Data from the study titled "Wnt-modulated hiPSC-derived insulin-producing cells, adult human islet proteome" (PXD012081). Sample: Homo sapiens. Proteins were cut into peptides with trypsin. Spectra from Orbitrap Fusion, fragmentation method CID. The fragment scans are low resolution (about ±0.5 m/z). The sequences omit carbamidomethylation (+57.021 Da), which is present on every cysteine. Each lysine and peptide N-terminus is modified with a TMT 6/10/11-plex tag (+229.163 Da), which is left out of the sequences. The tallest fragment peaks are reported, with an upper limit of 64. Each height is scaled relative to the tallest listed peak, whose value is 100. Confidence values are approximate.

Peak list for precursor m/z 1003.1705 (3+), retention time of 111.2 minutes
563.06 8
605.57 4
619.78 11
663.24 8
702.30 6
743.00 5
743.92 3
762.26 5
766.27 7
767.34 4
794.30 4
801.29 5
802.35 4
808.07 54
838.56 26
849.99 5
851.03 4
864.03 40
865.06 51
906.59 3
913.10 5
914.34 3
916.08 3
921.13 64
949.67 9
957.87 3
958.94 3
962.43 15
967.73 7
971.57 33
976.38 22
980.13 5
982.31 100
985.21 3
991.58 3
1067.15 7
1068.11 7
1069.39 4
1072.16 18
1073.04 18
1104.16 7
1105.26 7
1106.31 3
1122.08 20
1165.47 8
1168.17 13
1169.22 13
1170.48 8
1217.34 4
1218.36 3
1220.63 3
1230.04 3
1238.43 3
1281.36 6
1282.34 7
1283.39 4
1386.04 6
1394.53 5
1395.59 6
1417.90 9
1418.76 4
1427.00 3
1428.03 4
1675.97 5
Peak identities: y6 766.27; y7 +V 865.06; y12 1394.53; y13^2+ +E 762.26; b5^2+ 563.06; b6^2+ +I 619.78; b8^2+ +SC 743.00; b10^2+ +EL 864.03; b14^2+ 1072.16; b15^2+ +V 1122.08; y8-H2O or b12-H2O^2+ 962.43; y6 13C 767.34
Candidate sequences:
1) YKYPNISCELLTSDVSQM[Oxidation]NDR (prob. 99%)
Mods: oxidation on M18 | Matched intensity: 25% | From protein: Serine/threonine-protein phosphatase 6 regulatory subunit 3 (PPP6R3, Q5H9R7) | Protein positions: 75-95 | Species: Homo sapiens | Measured neutral mass: 3006.490 Da | Order taken from the database: Y1-N5, S7-C8, L11-D14, S16-R21